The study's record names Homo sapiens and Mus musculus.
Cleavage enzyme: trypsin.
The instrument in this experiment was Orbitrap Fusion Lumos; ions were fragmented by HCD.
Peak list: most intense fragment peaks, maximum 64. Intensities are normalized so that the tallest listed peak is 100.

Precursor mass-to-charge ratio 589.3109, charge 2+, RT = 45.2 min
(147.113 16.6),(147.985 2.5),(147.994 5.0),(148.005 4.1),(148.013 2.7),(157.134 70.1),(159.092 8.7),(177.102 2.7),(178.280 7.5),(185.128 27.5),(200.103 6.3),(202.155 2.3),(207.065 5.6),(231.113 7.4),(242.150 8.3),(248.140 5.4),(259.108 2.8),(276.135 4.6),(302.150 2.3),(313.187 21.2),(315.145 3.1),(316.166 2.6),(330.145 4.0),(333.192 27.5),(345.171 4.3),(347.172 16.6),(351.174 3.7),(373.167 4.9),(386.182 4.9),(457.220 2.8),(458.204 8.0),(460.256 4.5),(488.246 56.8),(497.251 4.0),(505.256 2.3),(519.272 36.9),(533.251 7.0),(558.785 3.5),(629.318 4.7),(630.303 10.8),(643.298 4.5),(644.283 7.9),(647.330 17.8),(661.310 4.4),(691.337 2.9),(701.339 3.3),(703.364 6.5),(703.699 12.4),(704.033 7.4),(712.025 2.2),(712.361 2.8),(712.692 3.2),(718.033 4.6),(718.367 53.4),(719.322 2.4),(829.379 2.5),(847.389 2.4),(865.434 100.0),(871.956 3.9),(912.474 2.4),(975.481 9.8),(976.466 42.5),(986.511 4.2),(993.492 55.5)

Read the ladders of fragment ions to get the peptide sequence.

The 2+ precursor at m/z 589.3109 corresponds to a neutral mass of 1176.607 Da.

From the C-terminus, the y series, with water plus one proton (19.018) as its origin:
y1 147.113: +128.095 = K
y2 333.192: +186.079 = W
y3 519.272: +186.080 = W
y4 647.330: +128.058 = Q
y5 718.367: +71.037 = A
y6 865.434: +147.067 = F
y7 993.492: +128.058 = Q
From the end of the y ladder to the whole peptide (MH+): 184.12 = a mass that would fit A + L/I

Starting from a proton (1.007), the b series reads from the N-terminus:
b2 185.128: +184.121 = a mass that would fit A + L/I
b3 313.187: +128.059 = Q
b4 460.256: +147.069 = F

Reading, N- to C-terminus: {184.121}QFAQWWK (unresolved stretches are given as masses).

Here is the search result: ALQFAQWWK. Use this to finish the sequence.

AL accounts for the 184.121 gap (calc. 184.121).
Calculated mass 1176.608 Da; observed 1176.607 Da.

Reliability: 0.99
Explained peaks: 865.434 (y6) | 157.134 (a2) | 993.492 (y7) | 718.367 (y5) | 976.466 (y7-NH3) | 519.272 (y3) | 185.128 (b2) | 333.192 (y2) | 313.187 (b3) | 647.330 (y4) | 347.172 (internal-QFA) | 147.113 (y1) | 630.303 (y4-NH3) | 159.092 (imm(W)) | 242.150 (internal-LQ) | 533.251 (internal-FAQW) | 200.103 (internal-AQ) | 248.140 (internal-QF-CO) | 373.167 (internal-WW) | 386.182 (internal-AQW) | 629.318 (y4-H2O) | 276.135 (internal-QF) | 460.256 (b4) | 345.171 (internal-WW-CO) | 497.251 (y7++) | 351.174 (y5-NH3++) | 701.339 (y5-NH3) | 315.145 (internal-QW) | 316.166 (y2-NH3)